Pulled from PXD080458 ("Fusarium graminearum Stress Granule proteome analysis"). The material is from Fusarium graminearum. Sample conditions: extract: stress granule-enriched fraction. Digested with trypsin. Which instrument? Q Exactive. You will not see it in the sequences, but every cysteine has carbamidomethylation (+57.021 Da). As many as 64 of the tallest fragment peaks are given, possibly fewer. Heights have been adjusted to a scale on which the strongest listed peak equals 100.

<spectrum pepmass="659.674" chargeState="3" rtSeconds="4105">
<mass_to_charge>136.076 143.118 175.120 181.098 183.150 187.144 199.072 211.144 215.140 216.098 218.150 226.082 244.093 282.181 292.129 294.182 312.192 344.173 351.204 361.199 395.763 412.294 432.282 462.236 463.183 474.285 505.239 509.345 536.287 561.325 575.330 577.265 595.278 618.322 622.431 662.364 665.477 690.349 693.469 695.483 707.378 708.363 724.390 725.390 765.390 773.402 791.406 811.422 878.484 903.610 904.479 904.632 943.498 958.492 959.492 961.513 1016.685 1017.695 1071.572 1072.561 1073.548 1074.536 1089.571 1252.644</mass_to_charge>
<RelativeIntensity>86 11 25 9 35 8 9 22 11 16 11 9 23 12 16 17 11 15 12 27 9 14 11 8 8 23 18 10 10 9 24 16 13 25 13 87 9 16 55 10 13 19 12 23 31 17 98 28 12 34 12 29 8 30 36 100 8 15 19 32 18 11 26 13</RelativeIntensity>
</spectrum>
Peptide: NEGPLTLYQGLESTLWR
Match confidence: confident, 99%
Cleavages seen: 10 of 16; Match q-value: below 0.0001; Protein match: Uncharacterized protein (FUG_LOCUS648, A0A2H3G8R5); Protein positions: 158-174; Observed mass: 1976.000 Da; Order taken from the database: N1-E2, G3-L7, G10-L11
Peak assignments: y1 at 175.120; y2 at 361.199; y3 at 474.285; y4 at 575.330; y5 at 662.364; y6 at 791.406; y8 at 961.513; y9 at 1089.571; y10 at 1252.644; b2 at 244.093; b7 at 725.390; y2-NH3 at 344.173; y6-H2O at 773.402; y8-H2O at 943.498; y9-H2O^2 at 536.287; b2-H2O at 226.082; b6-NH3 at 595.278; b7-H2O at 707.378; b7-NH3 at 708.363; a2 at 216.098; PL-CO internal at 183.150; LT-CO internal at 187.144; PL internal at 211.144; LT internal at 215.140; YQ internal at 292.129; PLT-H2O internal at 294.182; PLT internal at 312.192; LYQG internal at 462.236; immonium Y at 136.076